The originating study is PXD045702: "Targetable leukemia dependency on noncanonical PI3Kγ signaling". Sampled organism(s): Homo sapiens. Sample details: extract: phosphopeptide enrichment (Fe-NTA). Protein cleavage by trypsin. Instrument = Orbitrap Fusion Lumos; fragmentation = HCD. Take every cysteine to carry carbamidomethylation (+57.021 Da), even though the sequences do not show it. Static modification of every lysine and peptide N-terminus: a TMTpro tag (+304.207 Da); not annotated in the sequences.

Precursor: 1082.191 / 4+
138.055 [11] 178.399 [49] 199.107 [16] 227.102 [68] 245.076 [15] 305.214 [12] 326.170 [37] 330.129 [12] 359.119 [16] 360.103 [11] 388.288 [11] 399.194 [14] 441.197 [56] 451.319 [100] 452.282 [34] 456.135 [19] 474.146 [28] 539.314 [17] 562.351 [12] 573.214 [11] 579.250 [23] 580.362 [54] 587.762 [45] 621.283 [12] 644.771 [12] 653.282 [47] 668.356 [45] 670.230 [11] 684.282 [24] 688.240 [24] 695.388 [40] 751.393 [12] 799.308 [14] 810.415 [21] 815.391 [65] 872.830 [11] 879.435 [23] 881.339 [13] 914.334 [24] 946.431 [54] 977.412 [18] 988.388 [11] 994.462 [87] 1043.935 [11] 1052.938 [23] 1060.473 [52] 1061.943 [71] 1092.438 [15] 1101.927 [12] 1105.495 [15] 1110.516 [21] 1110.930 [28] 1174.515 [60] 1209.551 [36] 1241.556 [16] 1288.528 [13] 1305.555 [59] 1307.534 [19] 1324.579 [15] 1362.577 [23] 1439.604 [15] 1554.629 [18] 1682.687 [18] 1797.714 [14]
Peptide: FSEM[+15.9949]MNNMGGDEDVDLPEVDGADDDSQDS[+79.9663]DDEK
Confidence in the match: 98%
Modified residues: oxidation on M4 and phosphorylation on S29
Molecular formula: C158[13C]14H264N39[15N]4O78PS3
Calculated mass: 4324.7264 Da
Share of listed intensity explained: 74%
Bond coverage: 17 of 32
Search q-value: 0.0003
Marked peaks: y1 = 451.319, y2 = 580.362, y3 = 695.388, y4 = 810.415, y5 = 977.412, y6 = 1092.438, y8 = 1307.534, y17++ = 1110.930, b1 = 452.282, b2 = 539.314, b3 = 668.356, b4 = 815.391, b5 = 946.431, b6 = 1060.473, b7 = 1174.515, b8 = 1305.555, b9 = 1362.577, y2-H2O = 562.351, y5-H3PO4 = 879.435, y6-H3PO4 = 994.462, y8-H3PO4 = 1209.551, y9-H3PO4 = 1324.579, y10-H3PO4 = 1439.604, y11-H3PO4 = 1554.629, y13-H3PO4 = 1682.687, y14-H3PO4 = 1797.714, y17-H3PO4++ = 1061.943, y17-H2O++ = 1101.927, b4-CH4SO = 751.393, b7-CH4SO = 1110.516, b8-CH4SO = 1241.556, b8-NH3 = 1288.528, internal PE-CO = 199.107, internal PE = 227.102, internal DE = 245.076, internal DLP = 326.170, internal DVD = 330.129, internal GGDE = 359.119, internal DED = 360.103, internal PEVD = 441.197, intact tag = 305.214